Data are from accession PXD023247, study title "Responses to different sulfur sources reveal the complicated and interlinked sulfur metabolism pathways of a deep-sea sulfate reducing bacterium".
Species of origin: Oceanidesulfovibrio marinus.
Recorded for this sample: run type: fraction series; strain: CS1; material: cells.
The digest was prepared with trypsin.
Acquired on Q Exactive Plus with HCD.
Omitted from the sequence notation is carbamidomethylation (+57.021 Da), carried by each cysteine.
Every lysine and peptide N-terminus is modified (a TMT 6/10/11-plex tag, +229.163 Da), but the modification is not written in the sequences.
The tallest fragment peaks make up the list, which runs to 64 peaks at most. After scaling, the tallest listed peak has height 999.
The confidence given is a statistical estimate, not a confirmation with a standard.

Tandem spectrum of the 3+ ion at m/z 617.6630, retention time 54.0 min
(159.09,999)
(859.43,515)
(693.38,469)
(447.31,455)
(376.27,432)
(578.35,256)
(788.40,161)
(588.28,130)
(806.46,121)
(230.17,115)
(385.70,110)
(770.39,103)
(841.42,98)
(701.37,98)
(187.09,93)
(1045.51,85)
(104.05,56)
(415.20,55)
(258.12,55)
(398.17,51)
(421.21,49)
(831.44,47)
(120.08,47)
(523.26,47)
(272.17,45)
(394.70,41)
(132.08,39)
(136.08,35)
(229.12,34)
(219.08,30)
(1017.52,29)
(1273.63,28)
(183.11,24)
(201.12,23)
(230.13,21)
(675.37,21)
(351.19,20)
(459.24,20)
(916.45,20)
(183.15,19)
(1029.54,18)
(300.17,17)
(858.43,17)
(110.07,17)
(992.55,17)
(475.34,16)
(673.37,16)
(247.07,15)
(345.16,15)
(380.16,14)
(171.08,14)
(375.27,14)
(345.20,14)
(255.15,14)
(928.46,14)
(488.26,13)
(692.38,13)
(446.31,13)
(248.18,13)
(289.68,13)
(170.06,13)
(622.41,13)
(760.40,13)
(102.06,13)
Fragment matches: 102.06 [E immonium], 104.05 [M immonium], 159.09 [W immonium], 183.11 [internal LS-H2O], 201.12 [internal LS], 219.08 [internal DM-CO], 229.12 [internal LD], 230.13 [internal AW-CO], 230.17 [cleaved tag], 247.07 [internal DM], 258.12 [internal AW], 272.17 [internal WL-CO], 289.68 [y3(2+)], 300.17 [internal WL], 345.16 [internal SAW], 345.20 [b1], 376.27 [y1], 415.20 [internal WLD], 447.31 [y2], 459.24 [b2], 488.26 [y6-NH3(2+)], 578.35 [y3], 588.28 [b3], 673.37 [a4], 675.37 [y4-H2O], 693.38 [y4], 701.37 [b4], 760.40 [a5], 770.39 [b5-H2O], 788.40 [b5], 806.46 [y5], 831.44 [a6], 841.42 [b6-H2O], 859.43 [b6], 992.55 [y6], 1017.52 [a7], 1045.51 [b7], 1273.63 [b9]
Assignment: DNELSAWLDMAK
Estimated confidence: secure, 99%
Modified residues: only the fixed ones; Theoretical neutral mass: 1849.9650 Da; Matched intensity: 86%; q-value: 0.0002; Source protein: Diguanylate phosphodiesterase (DQK91_01710, A0A6P1ZLJ6); Organism: Oceanidesulfovibrio marinus; Order not shown by the fragments: none